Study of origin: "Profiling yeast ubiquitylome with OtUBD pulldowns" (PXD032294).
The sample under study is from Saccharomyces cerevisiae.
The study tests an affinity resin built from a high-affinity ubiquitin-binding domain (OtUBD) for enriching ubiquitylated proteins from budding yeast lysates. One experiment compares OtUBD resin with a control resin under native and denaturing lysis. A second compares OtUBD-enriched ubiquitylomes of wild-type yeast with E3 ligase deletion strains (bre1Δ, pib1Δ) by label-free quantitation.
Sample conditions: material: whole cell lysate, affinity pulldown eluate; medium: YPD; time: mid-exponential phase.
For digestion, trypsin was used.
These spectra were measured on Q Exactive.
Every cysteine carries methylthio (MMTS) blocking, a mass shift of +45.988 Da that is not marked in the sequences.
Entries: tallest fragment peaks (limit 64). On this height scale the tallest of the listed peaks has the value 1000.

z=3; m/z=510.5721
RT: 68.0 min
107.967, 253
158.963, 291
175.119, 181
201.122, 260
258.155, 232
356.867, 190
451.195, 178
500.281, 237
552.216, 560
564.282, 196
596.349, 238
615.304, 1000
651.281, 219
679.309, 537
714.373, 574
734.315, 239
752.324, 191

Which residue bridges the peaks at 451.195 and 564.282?
Taking the difference yields 113.087, in agreement with leucine or isoleucine (L/I), residue mass 113.084.

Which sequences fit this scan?
DNAHNVTVDLEM(+15.99)R
Posterior probability: 99%
Close rivals: n/a

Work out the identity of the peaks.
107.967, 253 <?>
158.963, 291 <?>
175.119, 181 <y1>
201.122, 260 <int VT>
258.155, 232 <y2-CH4SO>
356.867, 190 <?>
451.195, 178 <y3>
500.281, 237 <y4-CH4SO>
552.216, 560 <b5>
564.282, 196 <y4>
596.349, 238 <?>
615.304, 1000 <y10^2>
651.281, 219 <b6>
679.309, 537 <y5>
714.373, 574 <y6-CH4SO>
734.315, 239 <b7-H2O>
752.324, 191 <b7>

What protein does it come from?
Nucleosome assembly protein (NAP1, P25293), residues 278 to 290.

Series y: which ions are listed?
y1, y3, y4, y5 and y10.

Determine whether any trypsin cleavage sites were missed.
Zero missed sites.